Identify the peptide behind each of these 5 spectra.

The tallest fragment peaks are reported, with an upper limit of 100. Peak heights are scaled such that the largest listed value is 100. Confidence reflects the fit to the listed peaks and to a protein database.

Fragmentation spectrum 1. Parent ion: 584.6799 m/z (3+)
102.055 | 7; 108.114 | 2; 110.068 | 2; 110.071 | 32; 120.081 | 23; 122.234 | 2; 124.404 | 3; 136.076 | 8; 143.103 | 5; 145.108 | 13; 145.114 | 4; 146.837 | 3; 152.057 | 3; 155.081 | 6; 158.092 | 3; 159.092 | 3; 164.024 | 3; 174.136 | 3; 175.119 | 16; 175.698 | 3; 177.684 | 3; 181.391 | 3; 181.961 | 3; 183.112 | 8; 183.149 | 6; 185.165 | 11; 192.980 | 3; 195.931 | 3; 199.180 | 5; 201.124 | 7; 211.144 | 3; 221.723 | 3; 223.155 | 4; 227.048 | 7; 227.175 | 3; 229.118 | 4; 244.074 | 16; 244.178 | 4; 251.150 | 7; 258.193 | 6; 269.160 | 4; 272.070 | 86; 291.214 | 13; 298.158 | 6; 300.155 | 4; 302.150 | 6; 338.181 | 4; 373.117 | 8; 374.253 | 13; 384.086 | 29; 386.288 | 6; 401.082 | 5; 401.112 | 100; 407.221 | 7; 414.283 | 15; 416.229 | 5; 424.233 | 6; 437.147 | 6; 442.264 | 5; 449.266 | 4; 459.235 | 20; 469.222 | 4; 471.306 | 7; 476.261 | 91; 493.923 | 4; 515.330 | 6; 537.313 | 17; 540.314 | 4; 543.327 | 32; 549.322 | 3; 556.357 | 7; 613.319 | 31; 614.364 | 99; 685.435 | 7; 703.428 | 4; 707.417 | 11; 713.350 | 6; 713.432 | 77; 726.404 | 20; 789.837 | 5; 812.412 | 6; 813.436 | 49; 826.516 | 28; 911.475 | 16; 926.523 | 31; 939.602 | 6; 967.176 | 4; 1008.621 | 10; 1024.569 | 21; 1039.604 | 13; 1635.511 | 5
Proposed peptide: [iTRAQ4plex]-VGLEAVLLSLHPGFR
Posterior probability: 99%
Formula: C79[13C]3H134N21[15N]O20
Fragment ions: {"b(5)+": 614.364, "y(4)+": 476.261, "b(6)+": 713.432, "y(7)+": 813.436, "b(4)+": 543.327, "imm H": 110.071, "y(8)+": 926.523, "y(5)+": 613.319, "b(7)+": 826.516, "imm F": 120.081, "y(4)-NH3+": 459.235, "y(6)+": 726.404, "y(1)+": 175.119, "b(3)+": 414.283, "y(9)+": 1039.604, "whole tag": 145.108, "b(9)-H2O+": 1008.621, "internal LS-H2O": 183.112, "internal LS": 201.124, "a(6)+": 685.435, "y(7)++": 407.221, "internal LH": 251.150, "imm E": 102.055, "a(4)+": 515.330, "internal PGF": 302.150, "internal PG": 155.081, "a(3)+": 386.288, "b(8)+": 939.602, "internal LL-CO": 199.180, "b(1)+": 244.178, "internal GLE": 300.155, "internal LH-CO": 223.155, "internal SLH": 338.181, "internal LL": 227.175, "y(1)-NH3+": 158.092}

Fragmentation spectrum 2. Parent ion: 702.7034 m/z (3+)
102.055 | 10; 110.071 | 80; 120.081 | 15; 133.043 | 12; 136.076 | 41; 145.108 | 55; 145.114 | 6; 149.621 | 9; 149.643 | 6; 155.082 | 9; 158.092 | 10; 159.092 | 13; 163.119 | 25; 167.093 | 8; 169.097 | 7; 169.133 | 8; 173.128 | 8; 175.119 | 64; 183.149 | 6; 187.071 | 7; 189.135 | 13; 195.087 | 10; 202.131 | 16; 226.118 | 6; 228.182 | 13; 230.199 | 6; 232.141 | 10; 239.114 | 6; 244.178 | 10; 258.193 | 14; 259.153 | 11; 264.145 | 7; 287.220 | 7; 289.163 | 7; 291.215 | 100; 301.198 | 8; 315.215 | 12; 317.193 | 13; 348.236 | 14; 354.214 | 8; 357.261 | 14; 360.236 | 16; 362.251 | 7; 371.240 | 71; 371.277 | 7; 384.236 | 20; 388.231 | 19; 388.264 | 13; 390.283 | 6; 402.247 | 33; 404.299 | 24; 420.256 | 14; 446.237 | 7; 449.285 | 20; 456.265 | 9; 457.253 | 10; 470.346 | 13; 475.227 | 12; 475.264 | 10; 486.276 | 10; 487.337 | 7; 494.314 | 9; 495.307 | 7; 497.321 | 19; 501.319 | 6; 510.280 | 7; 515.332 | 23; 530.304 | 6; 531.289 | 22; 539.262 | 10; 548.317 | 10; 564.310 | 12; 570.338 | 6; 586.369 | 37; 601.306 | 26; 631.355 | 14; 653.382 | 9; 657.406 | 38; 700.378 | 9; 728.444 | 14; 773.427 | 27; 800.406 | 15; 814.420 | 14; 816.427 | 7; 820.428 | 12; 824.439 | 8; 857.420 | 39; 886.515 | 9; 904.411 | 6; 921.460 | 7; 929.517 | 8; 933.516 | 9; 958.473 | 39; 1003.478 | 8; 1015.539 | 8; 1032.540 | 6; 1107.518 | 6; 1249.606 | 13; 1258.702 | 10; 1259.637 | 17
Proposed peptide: [iTRAQ4plex]-GISIAAAEPGHTGPAWEAAR
Posterior probability: 90%
Formula: C90[13C]3H144N27[15N]O28
Fragment ions: {"imm H": 110.071, "y(1)+": 175.119, "whole tag": 145.108, "y(8)+": 857.420, "y(9)+": 958.473, "b(6)+": 657.406, "b(5)+": 586.369, "b(3)+": 402.247, "b(4)+": 515.332, "b(3)-H2O+": 384.236, "b(4)-H2O+": 497.321, "b(1)+": 202.131, "y(7)+": 800.406, "b(7)+": 728.444, "imm W": 159.092, "y(12)+": 1249.606, "y(3)+": 317.193, "b(2)+": 315.215, "y(10)-H2O++": 539.262, "y(1)-NH3+": 158.092, "imm E": 102.055, "a(4)+": 487.337, "a(2)+": 287.220, "y(4)+": 446.237, "internal GPA": 226.118}

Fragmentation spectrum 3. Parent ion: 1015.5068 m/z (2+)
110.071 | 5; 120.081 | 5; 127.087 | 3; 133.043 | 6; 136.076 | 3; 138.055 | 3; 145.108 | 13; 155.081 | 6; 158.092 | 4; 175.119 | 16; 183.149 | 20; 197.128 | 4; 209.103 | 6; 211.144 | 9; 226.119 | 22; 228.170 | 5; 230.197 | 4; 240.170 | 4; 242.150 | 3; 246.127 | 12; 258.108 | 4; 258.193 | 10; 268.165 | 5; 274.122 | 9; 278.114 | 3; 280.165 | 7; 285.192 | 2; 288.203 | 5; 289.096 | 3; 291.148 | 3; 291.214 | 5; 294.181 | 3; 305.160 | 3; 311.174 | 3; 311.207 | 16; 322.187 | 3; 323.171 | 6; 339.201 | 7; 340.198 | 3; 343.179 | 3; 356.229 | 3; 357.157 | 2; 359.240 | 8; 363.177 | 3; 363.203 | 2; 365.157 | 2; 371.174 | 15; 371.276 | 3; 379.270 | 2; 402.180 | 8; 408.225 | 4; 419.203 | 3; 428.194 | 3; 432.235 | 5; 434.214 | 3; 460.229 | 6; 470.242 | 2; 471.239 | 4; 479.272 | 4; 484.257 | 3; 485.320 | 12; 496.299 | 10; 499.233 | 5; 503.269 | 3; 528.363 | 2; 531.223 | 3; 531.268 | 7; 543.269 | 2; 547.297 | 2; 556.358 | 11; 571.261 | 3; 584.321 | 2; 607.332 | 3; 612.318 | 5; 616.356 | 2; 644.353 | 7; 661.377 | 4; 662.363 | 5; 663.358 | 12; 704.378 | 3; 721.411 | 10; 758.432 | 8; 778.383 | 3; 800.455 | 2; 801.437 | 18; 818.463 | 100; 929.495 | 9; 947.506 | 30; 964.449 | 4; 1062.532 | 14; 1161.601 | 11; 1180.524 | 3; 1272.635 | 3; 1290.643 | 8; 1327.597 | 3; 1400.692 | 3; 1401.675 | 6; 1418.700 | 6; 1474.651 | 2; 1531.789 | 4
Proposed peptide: [iTRAQ4plex]-IINAFFSEGEDQVNFR
Posterior probability: 90%
Formula: C89[13C]3H136N23[15N]O28
Fragment ions: {"y(1)+": 175.119, "whole tag": 145.108, "y(5)+": 663.358, "b(3)+": 485.320, "b(4)+": 556.358, "b(1)+": 258.193, "imm F": 120.081, "y(8)+": 964.449, "y(1)-NH3+": 158.092, "a(1)+": 230.197, "b(2)+": 371.276, "y(11)+": 1327.597, "y(2)+": 322.187, "y(6)+": 778.383, "y(2)-NH3+": 305.160, "y(3)-NH3+": 419.203, "y(10)+": 1180.524, "y(12)+": 1474.651, "a(4)+": 528.363}

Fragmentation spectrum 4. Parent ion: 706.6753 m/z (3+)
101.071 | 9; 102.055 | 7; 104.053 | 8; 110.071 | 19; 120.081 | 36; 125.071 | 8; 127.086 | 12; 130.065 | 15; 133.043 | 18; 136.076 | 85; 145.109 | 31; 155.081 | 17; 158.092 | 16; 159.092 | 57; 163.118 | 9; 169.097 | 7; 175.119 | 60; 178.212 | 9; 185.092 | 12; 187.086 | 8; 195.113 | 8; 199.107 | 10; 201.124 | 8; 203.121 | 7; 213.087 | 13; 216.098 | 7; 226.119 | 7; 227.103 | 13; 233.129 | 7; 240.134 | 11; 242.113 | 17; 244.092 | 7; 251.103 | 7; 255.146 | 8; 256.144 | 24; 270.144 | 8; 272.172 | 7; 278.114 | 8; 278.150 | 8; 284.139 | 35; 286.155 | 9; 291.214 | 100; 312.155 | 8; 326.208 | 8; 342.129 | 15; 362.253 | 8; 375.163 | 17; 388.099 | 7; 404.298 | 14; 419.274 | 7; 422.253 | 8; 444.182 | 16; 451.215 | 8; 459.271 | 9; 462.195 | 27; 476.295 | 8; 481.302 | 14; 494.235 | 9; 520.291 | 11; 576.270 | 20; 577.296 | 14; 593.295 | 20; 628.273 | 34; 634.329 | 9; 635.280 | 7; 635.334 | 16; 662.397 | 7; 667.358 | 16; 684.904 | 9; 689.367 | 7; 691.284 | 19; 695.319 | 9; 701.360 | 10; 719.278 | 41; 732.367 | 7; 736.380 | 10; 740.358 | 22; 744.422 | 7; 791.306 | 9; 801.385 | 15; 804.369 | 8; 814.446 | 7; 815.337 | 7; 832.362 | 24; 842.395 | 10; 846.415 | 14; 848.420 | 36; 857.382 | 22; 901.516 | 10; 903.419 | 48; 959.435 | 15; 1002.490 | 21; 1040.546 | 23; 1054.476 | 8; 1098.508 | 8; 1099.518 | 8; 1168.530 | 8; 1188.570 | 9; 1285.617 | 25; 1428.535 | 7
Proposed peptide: [iTRAQ4plex]-LQDSGSC[Carbamidomethyl]WPELYLYSR
Posterior probability: 90%
Formula: C92[13C]3H140N23[15N]O29S
Fragment ions: {"imm Y": 136.076, "y(1)+": 175.119, "imm W": 159.092, "whole tag": 145.109, "y(8)+": 1040.546, "imm C(cam)": 133.043, "y(1)-NH3+": 158.092, "y(4)-H2O+": 520.291, "y(5)+": 701.360, "imm Q": 101.071, "y(6)+": 814.446, "b(6)+": 732.367, "imm E": 102.055}

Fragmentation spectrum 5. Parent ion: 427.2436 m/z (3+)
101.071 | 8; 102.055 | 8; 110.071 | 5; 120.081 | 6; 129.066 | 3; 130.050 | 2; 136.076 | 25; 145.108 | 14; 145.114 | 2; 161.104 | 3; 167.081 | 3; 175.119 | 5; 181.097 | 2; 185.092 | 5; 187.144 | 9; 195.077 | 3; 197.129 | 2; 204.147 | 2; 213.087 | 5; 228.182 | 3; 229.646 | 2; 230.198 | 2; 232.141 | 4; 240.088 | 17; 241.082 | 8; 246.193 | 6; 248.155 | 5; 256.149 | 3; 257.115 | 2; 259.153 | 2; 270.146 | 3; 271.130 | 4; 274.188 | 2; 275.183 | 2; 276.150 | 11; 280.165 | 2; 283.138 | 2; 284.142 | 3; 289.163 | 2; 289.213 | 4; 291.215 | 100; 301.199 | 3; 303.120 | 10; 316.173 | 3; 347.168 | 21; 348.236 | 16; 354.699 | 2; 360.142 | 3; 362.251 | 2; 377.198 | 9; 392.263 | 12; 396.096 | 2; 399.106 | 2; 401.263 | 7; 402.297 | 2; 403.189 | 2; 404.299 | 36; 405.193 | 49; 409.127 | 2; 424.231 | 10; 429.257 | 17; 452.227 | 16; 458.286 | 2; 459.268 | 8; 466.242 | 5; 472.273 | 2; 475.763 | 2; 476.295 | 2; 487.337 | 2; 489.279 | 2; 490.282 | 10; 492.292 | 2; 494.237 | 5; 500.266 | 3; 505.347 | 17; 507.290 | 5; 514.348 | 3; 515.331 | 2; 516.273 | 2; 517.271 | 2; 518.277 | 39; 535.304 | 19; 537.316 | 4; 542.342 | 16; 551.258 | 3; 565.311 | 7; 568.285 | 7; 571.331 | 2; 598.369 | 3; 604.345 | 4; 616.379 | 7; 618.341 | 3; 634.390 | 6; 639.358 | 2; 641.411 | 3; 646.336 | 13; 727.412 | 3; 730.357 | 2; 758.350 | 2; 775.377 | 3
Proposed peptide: [iTRAQ4plex]-MELQETIK[iTRAQ4plex]
Posterior probability: 99%
Formula: C50[13C]6H98N12[15N]2O17S
Fragment ions: {"y(1)+": 291.215, "b(2)+": 405.193, "b(3)+": 518.277, "y(2)+": 404.299, "y(3)+": 505.347, "whole tag": 145.108, "b(4)+": 646.336, "b(1)+": 276.150, "a(3)+": 490.282, "a(2)+": 377.198, "imm E": 102.055, "imm Q": 101.071, "y(4)-H2O+": 616.379, "y(4)+": 634.390, "a(1)+": 248.155, "b(5)+": 775.377, "a(4)+": 618.341, "b(3)-H2O+": 500.266, "b(5)-NH3+": 758.350, "y(3)-H2O+": 487.337, "y(1)-NH3+": 274.188}

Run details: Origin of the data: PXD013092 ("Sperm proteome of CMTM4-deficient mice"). The sample was obtained from Mus musculus. Digestion: trypsin. Instrument: Q Exactive.